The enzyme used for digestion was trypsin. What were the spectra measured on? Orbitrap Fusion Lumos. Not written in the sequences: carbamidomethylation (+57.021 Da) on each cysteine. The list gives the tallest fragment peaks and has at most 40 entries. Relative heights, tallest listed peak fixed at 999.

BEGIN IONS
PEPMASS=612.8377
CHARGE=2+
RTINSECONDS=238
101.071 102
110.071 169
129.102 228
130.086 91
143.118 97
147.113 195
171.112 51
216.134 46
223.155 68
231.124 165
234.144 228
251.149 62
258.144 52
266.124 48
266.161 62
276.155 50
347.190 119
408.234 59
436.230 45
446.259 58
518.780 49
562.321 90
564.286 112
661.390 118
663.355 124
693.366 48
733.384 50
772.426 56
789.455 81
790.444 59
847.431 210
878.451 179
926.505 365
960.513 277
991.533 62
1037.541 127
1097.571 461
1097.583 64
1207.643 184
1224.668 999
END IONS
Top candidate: GLQHQVSQISK [very high]
Modified residues: none; Molecular formula: C52H89N17O17; Share of listed intensity explained: 65%; Observed mass: 1223.661 Da; Stretches of unproven order: G1-L2, S7-Q8
Ions assigned:
- imm. Q, 101.071
- imm. H, 110.071
- y1-H2O, 129.102
- y1-NH3, 130.086
- a2, 143.118
- y1, 147.113
- b2, 171.112
- y2-H2O, 216.134
- y2, 234.144
- QH internal, 266.124
- a4, 408.234
- b4, 436.230
- y9-H2O^2, 518.780
- y5, 562.321
- b5, 564.286
- y6, 661.390
- b6, 663.355
- y7-NH3, 772.426
- y7, 789.455
- b8, 878.451
- y8, 926.505
- b9, 991.533
- y9-NH3, 1037.541
- parent, 1224.668